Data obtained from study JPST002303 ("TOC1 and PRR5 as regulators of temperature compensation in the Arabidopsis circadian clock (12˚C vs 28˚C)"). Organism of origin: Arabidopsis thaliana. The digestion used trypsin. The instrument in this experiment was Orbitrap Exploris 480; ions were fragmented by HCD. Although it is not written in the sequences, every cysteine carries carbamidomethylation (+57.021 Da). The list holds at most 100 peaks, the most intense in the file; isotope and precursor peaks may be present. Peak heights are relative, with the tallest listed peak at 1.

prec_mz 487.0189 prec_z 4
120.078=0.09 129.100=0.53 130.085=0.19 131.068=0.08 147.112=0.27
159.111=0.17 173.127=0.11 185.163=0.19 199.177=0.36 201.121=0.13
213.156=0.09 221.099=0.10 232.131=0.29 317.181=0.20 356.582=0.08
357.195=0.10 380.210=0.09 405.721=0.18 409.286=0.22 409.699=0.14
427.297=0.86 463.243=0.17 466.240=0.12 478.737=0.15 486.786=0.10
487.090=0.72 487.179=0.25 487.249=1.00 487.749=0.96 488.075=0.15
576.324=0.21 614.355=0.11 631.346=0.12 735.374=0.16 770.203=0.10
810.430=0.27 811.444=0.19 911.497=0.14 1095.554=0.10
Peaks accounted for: 129.100 -> y1-H2O | 130.085 -> y1-NH3 | 147.112 -> y1 | 199.177 -> a2 | 232.131 -> y5(2+) | 317.181 -> y3-H2O | 357.195 -> y7(2+) | 405.721 -> y8(2+) | 463.243 -> y5 | 576.324 -> y6 | 735.374 -> b6 | 810.430 -> y8 | 911.497 -> y9
First choice: LIQHENVTVTPHLGASTK 0.90
Modifications: none; Precursor mass error: +1.9 ppm; Matched intensity: 32%; Backbone bonds with an ion: 7 of 17; Species: Arabidopsis thaliana; Precursor neutral mass: 1944.046 Da